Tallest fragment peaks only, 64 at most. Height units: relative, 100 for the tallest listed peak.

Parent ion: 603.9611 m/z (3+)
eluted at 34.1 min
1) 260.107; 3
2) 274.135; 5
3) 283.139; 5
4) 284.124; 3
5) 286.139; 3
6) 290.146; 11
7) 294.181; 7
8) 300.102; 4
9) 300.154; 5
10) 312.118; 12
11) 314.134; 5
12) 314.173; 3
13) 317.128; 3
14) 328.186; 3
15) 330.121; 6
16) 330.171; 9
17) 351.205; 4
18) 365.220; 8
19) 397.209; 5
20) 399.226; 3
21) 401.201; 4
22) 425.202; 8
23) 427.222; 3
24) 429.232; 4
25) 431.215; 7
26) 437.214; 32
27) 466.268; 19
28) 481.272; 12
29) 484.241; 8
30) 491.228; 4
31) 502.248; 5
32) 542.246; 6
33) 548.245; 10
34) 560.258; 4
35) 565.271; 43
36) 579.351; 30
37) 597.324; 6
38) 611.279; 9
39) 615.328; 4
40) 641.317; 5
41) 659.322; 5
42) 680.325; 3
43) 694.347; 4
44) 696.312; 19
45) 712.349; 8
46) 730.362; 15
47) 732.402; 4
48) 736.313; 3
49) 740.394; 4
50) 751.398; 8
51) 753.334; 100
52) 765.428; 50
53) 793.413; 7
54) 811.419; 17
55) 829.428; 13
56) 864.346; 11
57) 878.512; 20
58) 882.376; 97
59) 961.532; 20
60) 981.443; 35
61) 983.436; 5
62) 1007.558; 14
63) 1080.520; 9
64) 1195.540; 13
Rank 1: GLETTLDVVEGMQFDR
Assignment confidence: 0.99
Elemental formula: C77H124N20O28S
Calculated monoisotopic mass: 1808.8615 Da
Matched intensity: 61%
Bond coverage: 12 of 15
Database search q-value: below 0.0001
Measured neutral mass: 1808.861 Da
Stretches of unproven order: G1-E3, D15-R16
Assignments: 260.107 = internal-MQ; 274.135 = y4-H2O 2+; 283.139 = y4 2+; 286.139 = internal-VEG; 290.146 = y2; 300.154 = b3; 314.173 = internal-DVV; 317.128 = internal-GMQ; 328.186 = internal-LDV; 401.201 = b4; 429.232 = internal-TLDV; 431.215 = internal-TTLD; 437.214 = y3; 484.241 = b5-H2O; 491.228 = y8 2+; 502.248 = b5; 548.245 = y4-NH3; 565.271 = y4; 597.324 = b6-H2O; 615.328 = b6; 696.312 = y5; 712.349 = b7-H2O; 730.362 = b7; 736.313 = y6-NH3; 753.334 = y6; 811.419 = b8-H2O; 829.428 = b8; 882.376 = y7; 981.443 = y8; 1080.520 = y9; 1195.540 = y10
Likely also present: EAELWLTAFK (2+), giving 294.181 = y2; 365.220 = y3; 466.268 = y4; 579.351 = y5; 765.428 = y6; 878.512 = y7; 1007.558 = y8

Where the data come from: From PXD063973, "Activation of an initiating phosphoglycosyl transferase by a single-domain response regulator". Organism: Myxococcus xanthus DK 1622. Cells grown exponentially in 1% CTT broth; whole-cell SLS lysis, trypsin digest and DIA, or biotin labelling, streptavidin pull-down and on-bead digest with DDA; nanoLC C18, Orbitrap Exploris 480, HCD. Sample details: strain: DK1622 background; material: cells. The proteins underwent trypsin digestion. Acquired on Orbitrap Exploris 480 with HCD.